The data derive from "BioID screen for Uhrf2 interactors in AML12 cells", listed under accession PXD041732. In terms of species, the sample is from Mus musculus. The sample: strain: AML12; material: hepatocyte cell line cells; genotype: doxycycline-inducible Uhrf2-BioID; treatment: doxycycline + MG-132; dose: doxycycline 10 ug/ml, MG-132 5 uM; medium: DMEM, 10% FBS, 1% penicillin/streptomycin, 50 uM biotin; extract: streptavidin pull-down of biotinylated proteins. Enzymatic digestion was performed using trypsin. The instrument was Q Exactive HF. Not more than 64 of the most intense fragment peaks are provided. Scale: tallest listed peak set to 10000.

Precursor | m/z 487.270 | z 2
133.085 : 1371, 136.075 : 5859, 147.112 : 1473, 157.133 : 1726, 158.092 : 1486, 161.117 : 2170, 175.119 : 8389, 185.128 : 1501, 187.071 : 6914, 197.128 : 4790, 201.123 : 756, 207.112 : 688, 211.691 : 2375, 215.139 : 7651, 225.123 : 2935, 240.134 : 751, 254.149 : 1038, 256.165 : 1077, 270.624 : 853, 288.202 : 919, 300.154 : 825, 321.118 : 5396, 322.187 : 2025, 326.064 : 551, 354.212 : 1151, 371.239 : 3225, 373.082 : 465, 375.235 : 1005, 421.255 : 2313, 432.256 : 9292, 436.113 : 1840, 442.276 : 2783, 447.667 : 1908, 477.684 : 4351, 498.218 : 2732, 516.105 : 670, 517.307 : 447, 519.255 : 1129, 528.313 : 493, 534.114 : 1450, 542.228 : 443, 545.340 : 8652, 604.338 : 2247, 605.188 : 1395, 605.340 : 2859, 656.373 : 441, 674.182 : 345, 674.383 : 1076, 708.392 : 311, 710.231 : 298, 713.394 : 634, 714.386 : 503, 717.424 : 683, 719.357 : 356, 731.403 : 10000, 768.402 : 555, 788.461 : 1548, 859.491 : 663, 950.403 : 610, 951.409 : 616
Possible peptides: {"ELGELGSLR": "99%"}
Modified residues: none; Formula: C41H72N12O15; Intensity explained: 46%; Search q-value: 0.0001; Protein's organism: Mus musculus
Peaks accounted for:
y1-17: 158.092
y1: 175.119
internal-GE: 187.071
internal-SL: 201.123
a2: 215.139
b2-18: 225.123
y2: 288.202
b3: 300.154
y3: 375.235
y4: 432.256
y5-17: 528.313
y5: 545.340
y6-18: 656.373
y6: 674.383
y7-18: 713.394
y7: 731.403